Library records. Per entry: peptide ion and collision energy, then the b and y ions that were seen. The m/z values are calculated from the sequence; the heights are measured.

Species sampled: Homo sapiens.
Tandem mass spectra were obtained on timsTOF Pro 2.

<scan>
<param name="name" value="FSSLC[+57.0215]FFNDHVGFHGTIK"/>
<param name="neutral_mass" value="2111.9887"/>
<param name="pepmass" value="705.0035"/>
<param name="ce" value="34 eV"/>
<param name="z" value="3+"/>
<Mz>418.266 498.275 595.254 686.344 759.415 779.843 839.893 858.483 896.435 939.951 983.467</Mz>
<intensity>462 872 502 629 502 999 659 306 537 560 491</intensity>
<label>"y4" "y9^2" "b5" "y12^2" "y7" "b13^2" "y14^2" "y8" "y15^2" "y16^2" "y17^2"</label>
</scan>

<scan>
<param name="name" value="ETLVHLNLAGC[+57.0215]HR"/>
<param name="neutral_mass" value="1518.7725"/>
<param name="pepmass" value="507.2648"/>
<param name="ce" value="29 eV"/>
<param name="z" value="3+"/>
<Mz>529.230 588.806 600.267 827.394 940.478</Mz>
<intensity>878 999 660 408 330</intensity>
<label>"y4" "y10^2" "y5" "y7" "y8"</label>
</scan>

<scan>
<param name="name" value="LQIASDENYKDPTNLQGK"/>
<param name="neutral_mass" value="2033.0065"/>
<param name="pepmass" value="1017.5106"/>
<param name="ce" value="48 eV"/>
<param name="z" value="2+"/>
<Mz>242.150 332.193 355.234 426.271 445.277 513.303 559.320 628.330 660.367 757.373 757.420 871.416 872.447 1000.542 1034.479 1162.574 1163.605 1277.601 1277.648 1406.691 1608.750</Mz>
<intensity>391 324 452 364 270 314 338 422 287 216 999 338 395 250 267 246 230 290 375 469 280</intensity>
<label>"b2" "y3" "b3" "b4" "y4" "b5" "y5" "b6" "y6" "b7" "y7" "b8" "y8" "y9" "b9" "b10" "y10" "b11" "y11" "y12" "y14"</label>
</scan>

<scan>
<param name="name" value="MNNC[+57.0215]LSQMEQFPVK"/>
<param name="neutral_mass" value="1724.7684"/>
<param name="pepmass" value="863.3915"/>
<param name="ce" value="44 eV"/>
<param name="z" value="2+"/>
<Mz>343.234 360.134 490.302 520.164 618.361 720.280 747.404 878.444 979.379 1006.503 1093.535 1366.649</Mz>
<intensity>661 894 774 759 631 368 518 894 436 992 999 654</intensity>
<label>"y3" "b3" "y4" "b4" "y5" "b6" "y6" "y7" "b8" "y8" "y9" "y11"</label>
</scan>

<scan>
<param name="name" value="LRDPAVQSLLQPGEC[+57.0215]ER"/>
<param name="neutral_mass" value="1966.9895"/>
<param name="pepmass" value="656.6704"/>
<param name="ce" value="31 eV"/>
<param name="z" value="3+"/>
<Mz>434.238 464.192 490.780 553.309 650.256 652.378 747.309 780.436 867.468 875.368 980.552 988.452 1093.636 1188.568 1221.695</Mz>
<intensity>956 714 763 999 416 397 310 645 391 285 205 403 620 161 217</intensity>
<label>"b8^2" "y3" "b9^2" "b5" "y5" "b6" "y6" "b7" "b8" "y7" "b9" "y8" "b10" "y10" "b11"</label>
</scan>

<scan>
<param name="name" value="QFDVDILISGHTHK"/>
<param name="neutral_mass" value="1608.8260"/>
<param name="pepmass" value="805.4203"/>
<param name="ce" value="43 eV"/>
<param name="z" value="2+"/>
<Mz>284.172 385.219 391.161 490.230 522.278 579.300 605.257 666.332 718.341 779.416 892.500 944.509 1005.584 1120.611 1334.706 1481.775</Mz>
<intensity>923 372 47 495 485 556 481 698 551 999 259 259 320 269 490 127</intensity>
<label>"y2" "y3" "b3" "b4" "y4" "y5" "b5" "y6" "b6" "y7" "y8" "b8" "y9" "y10" "y12" "y13"</label>
</scan>

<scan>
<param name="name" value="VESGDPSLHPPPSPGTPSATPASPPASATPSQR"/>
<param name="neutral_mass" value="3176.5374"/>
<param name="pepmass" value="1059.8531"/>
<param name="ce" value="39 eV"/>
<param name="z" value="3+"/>
<Mz>487.262 506.265 633.826 684.349 778.373 811.910 914.469 922.427 956.458 1011.522 1266.644</Mz>
<intensity>396 467 999 572 417 410 295 268 488 264 457</intensity>
<label>"y4" "y10^2" "y13^2" "y14^2" "b16^2" "y17^2" "y9" "b9" "b20^2" "y10" "y13"</label>
</scan>

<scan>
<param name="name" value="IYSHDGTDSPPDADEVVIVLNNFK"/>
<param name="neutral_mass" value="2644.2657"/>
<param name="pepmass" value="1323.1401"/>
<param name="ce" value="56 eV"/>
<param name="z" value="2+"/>
<Mz>294.181 522.267 616.273 635.351 734.420 774.342 847.504 889.369 976.401 1174.683 1285.533 1572.827 1669.880</Mz>
<intensity>579 821 178 999 496 643 395 675 675 598 528 471 465</intensity>
<label>"y2" "y4" "b5" "y5" "y6" "b7" "y7" "b8" "b9" "y10" "b12" "y14" "y15"</label>
</scan>